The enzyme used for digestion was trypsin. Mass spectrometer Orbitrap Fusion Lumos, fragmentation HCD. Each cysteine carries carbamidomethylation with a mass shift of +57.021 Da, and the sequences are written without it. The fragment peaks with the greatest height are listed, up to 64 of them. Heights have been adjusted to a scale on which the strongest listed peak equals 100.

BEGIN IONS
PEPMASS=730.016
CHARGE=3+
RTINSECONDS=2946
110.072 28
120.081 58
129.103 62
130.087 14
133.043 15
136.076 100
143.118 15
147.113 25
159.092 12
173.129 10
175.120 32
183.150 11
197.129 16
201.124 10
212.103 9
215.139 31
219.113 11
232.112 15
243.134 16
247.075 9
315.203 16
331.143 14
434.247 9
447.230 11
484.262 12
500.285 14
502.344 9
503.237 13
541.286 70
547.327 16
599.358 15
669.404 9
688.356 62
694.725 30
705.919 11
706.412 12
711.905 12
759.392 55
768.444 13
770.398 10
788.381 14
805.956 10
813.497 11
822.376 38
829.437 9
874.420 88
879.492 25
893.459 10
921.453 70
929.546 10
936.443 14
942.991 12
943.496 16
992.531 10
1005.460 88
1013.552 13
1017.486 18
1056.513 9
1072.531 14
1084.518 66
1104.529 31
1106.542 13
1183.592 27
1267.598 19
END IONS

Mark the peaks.
175.120 = y1 | 484.262 = y4 | 541.286 = y5 | 688.356 = y6 | 759.392 = y7 | 874.420 = y8 | 1005.460 = y9 | 503.237 = y9^2 | 1104.529 = y10 | 1267.598 = y11 | 434.247 = b4 | 547.327 = b5 | 921.453 = b8 | 1084.518 = b9 | 1183.592 = b10 | 893.459 = a8 | 219.113 = AF internal | 247.075 = MD internal | 110.072 = H immonium | 120.081 = F immonium | 133.043 = C(cam) immonium | 136.076 = Y immonium

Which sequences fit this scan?
  KYAALCDVYVMDAFGTAHR [confident]

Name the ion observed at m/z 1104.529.
The peak at m/z 1104.529 is assigned to y10, which represents the last 10 residues (VMDAFGTAHR), charge 1+.

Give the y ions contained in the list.
y1, y4, y5, y6, y7, y8, y9, y10 and y11.

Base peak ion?
mz=136.076; ion=Y immonium; description=the immonium ion of tyrosine

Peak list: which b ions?
b4, b5, b8, b9 and b10.